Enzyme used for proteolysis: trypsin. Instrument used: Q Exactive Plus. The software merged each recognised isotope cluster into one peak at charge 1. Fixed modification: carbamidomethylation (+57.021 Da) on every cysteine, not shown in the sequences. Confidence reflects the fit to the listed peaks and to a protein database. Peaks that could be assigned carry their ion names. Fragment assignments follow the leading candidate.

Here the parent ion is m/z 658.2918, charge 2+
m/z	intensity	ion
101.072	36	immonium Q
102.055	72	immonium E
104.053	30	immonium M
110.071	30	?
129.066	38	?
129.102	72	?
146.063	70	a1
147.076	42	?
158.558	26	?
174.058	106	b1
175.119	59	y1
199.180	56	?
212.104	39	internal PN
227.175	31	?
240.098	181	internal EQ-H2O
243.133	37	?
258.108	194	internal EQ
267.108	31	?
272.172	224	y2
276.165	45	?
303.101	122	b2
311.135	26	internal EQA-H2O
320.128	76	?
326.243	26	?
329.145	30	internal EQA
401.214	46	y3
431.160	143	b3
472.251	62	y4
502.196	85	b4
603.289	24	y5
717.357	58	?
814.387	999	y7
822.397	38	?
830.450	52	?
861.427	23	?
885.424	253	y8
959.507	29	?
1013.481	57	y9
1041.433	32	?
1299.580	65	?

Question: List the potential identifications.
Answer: [+42.0106]-MEQAPNMAEPR (0.99)